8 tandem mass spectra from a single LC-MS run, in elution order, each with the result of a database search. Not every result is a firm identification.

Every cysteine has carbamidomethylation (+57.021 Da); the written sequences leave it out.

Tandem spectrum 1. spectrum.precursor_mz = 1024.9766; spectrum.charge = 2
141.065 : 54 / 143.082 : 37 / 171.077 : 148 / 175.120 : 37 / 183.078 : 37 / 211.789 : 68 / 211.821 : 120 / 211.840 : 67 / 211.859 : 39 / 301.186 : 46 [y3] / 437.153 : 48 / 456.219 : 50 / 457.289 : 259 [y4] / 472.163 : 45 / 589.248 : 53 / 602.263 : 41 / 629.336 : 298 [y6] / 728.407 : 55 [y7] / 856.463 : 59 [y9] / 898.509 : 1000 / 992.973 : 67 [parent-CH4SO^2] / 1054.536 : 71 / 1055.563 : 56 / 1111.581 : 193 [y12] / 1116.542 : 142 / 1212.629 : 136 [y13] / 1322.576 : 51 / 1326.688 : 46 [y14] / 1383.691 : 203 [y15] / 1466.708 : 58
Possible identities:
* GEQGFM(ox)GNTGPTGAVGDRGPK	90%
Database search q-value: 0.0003
Protein match: Collagen alpha-2(IV) chain (COL4A2, P08572)

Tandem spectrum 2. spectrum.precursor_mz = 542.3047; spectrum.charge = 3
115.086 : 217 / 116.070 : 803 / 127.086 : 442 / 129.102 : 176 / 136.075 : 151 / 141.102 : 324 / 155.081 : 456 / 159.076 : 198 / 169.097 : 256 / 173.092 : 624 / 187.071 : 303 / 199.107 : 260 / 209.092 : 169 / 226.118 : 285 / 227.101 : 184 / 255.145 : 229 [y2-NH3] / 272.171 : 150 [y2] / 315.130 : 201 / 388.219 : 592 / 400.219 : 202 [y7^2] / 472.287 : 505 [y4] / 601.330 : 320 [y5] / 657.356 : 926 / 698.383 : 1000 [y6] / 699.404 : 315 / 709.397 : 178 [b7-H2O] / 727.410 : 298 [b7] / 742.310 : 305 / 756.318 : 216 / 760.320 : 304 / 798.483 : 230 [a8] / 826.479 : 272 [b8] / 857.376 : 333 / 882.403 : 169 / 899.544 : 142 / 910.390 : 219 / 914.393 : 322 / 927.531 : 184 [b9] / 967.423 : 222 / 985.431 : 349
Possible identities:
* ISARPTTVTPETVPR	90%
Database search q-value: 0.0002
Protein match: Target of Nesh-SH3 (ABI3BP, Q7Z7G0)

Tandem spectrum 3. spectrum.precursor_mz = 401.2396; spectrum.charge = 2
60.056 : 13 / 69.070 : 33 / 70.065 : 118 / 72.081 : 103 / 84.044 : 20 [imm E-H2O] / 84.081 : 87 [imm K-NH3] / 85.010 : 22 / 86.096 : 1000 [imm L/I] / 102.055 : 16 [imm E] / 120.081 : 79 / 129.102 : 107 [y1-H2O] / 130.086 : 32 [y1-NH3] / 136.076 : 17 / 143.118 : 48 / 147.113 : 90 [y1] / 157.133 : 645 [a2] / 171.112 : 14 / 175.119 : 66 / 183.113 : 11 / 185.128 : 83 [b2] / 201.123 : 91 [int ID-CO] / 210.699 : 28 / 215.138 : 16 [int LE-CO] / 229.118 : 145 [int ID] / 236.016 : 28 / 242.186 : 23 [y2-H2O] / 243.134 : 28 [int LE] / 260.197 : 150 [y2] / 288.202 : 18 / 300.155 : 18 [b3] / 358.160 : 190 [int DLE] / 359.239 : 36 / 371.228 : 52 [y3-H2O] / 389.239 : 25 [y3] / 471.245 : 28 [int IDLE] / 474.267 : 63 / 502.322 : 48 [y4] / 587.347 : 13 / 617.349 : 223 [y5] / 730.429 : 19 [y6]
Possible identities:
* AIDLEIK	99%
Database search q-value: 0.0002
Protein match: Nexilin (NEXN, Q0ZGT2)

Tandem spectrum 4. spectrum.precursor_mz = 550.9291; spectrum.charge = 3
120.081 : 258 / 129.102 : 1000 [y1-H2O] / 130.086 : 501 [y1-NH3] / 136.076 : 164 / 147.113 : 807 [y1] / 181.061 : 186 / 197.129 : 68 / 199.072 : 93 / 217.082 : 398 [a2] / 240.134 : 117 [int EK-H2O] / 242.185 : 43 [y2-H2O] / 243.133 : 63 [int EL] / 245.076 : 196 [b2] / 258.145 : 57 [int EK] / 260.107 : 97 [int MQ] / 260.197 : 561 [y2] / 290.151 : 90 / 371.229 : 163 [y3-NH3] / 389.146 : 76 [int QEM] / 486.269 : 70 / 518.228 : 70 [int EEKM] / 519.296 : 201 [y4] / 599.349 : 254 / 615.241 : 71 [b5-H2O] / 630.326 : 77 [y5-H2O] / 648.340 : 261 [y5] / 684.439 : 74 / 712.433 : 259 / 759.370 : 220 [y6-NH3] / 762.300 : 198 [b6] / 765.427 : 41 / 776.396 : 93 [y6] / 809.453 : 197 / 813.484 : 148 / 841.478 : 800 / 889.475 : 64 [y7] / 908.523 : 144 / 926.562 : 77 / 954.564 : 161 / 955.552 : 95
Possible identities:
* DEEKMELQEMQLK	50%
* DEEKMEIQEMQLK	50%
The sequence fits with Ile and with Leu.

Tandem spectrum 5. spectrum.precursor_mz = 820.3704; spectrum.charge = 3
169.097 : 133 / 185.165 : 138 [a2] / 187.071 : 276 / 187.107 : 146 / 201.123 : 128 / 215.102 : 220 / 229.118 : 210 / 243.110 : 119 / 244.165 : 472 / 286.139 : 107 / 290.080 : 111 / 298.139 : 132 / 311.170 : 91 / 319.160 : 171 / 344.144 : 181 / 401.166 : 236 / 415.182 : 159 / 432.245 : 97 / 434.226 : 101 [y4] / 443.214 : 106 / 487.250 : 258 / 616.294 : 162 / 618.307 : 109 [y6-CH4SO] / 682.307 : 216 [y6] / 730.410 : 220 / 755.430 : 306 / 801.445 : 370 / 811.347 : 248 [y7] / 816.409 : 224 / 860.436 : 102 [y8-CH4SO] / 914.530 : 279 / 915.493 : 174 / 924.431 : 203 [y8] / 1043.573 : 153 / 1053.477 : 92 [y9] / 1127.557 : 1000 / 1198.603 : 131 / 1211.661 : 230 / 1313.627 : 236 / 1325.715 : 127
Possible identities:
* VIQNEFTVGEECELETM(ox)TGEK	90%
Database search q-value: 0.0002

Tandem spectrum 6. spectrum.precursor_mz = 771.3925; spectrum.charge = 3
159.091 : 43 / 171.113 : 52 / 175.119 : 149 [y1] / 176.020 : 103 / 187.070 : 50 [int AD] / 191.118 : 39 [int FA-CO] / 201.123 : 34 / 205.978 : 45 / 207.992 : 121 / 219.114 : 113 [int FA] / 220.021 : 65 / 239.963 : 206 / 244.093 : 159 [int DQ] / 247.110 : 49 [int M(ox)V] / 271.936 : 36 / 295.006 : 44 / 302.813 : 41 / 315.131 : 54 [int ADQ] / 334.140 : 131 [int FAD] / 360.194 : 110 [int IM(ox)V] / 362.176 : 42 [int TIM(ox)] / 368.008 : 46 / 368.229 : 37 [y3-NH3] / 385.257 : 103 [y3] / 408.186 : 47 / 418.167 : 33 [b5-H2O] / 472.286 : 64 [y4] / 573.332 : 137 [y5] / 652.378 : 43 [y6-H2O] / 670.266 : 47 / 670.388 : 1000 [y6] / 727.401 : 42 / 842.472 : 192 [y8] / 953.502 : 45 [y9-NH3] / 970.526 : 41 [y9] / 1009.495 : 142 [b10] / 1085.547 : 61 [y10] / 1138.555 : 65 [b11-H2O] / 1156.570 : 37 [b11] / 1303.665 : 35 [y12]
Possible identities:
* GAGSYTIM(ox)VLFADQATPTSPIR	90%
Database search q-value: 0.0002
Protein match: Filamin-A (FLNA, P21333)

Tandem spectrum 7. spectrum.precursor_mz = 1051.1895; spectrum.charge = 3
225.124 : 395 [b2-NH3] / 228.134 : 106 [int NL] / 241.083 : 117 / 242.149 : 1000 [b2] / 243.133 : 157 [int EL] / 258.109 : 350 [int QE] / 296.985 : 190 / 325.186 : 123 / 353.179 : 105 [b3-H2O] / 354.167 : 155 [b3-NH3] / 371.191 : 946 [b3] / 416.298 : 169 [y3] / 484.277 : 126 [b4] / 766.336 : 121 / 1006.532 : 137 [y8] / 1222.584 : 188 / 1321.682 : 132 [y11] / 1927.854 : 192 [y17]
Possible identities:
* LQELESLIANLGTGDEM(ox)VTDQAFEDRLK	90%
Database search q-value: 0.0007
Protein match: Laminin subunit gamma-1 (LAMC1, P11047)

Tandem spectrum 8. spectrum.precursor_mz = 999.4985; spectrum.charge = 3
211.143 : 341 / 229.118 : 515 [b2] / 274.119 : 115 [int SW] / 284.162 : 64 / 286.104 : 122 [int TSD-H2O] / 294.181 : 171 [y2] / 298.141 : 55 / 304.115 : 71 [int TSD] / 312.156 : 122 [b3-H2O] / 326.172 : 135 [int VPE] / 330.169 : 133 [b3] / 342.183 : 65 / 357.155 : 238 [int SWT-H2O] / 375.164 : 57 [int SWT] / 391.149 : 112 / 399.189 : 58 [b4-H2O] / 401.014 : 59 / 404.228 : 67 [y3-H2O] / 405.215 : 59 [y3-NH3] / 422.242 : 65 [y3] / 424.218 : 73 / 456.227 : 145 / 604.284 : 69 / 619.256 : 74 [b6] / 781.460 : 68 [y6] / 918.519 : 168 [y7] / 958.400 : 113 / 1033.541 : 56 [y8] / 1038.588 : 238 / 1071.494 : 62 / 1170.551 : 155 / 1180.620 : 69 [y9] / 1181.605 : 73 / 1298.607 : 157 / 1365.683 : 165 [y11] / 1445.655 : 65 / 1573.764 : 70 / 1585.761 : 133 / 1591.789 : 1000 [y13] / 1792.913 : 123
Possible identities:
* DITSDSLSLSWTVPEGQFDHFLVQFK	90%
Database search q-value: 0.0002
Protein match: Tenascin-X (TNXB, P22105)

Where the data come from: Sampled organism(s): Homo sapiens. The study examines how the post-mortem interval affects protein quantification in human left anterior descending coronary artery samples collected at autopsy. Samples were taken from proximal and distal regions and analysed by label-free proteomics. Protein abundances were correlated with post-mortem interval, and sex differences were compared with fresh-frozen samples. Guanidine extraction, ethanol precipitation, deglycosylation with PNGase F in 18O-water, reduction and alkylation, Trypsin/LysC digestion, C18 cleanup; nanoLC (EASY-Spray C18, 50 cm, 120 min) on Q Exactive HF, DDA top-15 HCD, label-free. Sample details: material: left anterior descending coronary artery, distal segment. The peptides result from digestion with trypsin. Fragment spectra were generated by HCD and measured on Q Exactive HF.